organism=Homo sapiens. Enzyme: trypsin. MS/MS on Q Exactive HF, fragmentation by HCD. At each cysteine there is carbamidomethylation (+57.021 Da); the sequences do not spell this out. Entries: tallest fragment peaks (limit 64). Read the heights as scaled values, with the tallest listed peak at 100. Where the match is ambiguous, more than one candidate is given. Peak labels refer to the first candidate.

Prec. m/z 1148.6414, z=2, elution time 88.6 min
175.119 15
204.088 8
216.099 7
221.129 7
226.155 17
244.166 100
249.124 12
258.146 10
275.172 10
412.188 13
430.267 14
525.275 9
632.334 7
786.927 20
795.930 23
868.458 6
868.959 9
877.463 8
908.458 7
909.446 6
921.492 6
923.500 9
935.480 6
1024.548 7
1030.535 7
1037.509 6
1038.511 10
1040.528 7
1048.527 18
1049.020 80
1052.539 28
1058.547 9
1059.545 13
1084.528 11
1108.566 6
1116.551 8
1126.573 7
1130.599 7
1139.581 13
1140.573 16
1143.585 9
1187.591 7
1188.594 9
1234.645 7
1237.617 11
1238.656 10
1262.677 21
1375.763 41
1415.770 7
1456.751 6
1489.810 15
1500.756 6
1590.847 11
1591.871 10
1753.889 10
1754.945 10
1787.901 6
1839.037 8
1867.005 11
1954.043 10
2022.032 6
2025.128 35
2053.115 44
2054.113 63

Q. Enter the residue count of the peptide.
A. Residue count: 19.

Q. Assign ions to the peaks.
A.
244.166,y2
430.267,y4
249.124,b2
412.188,b3
525.275,b4
923.500,b7
1052.539,b8
1262.677,b10
1375.763,b11
1489.810,b12
1590.847,b13
795.930,b13++
877.463,b14++
1867.005,b15
1954.043,b16
2053.115,b17
226.155,y2-H2O
786.927,b13-H2O++
868.458,b14-H2O++
868.959,b14-NH3++
221.129,a2
1024.548,a8
216.099,int NT
2054.113,b17 M+1

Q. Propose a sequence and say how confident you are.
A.
1. TFYIIEREPLINTYISVPK (confidence 0.99)

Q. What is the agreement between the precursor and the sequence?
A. Since the calculated m/z is 1148.6330, the error works out to +7.3 ppm.